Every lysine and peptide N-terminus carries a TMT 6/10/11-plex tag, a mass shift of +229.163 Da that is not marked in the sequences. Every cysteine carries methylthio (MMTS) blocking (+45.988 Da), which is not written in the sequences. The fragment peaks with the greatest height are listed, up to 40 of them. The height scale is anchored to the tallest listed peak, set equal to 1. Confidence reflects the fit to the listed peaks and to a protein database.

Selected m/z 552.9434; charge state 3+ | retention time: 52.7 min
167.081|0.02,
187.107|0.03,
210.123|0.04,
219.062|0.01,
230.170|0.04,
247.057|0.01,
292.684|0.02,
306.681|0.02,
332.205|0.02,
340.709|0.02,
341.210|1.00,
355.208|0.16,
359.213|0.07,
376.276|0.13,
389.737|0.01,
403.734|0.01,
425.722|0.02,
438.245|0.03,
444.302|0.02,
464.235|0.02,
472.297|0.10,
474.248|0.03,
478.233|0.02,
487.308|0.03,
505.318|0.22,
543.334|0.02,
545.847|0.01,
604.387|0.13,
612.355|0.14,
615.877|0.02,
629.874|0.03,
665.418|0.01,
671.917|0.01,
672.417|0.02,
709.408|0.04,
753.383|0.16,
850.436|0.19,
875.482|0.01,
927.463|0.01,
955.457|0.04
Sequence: EIAS[Phospho]PPCVEK - 99%
PTMs: phosphorylation on S4; Calculated monoisotopic mass: 1655.8070 Da; Error: +0.8 ppm; Intensity explained: 47%; Backbone bonds with an ion: 9 of 9; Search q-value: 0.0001; Protein's organism: Mus musculus; Measured neutral mass: 1655.808 Da; Stretches of unproven order: none
Matched peaks:
219.062 → int PC-CO
230.170 → whole tag
247.057 → int PC
359.213 → b1+
376.276 → y1+
425.722 → y5++
444.302 → a2+
472.297 → b2+
474.248 → y6++
487.308 → y2-H2O+
505.318 → y2+
543.334 → b3+
604.387 → y3+
612.355 → b4-H3PO4+
709.408 → b5-H3PO4+
753.383 → y4+
850.436 → y5+
955.457 → b7-H3PO4+

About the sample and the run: Sample: Mus musculus. Experimental condition: strain: C57BL/6J; material: quadriceps muscle; extract: TiO2 phosphopeptide enrichment (acetyl-lysine flow-through); sex: male; mixed groups: young, aged, aged + Corylin, pooled reference. The proteins underwent trypsin digestion. Spectra from Orbitrap Fusion Lumos.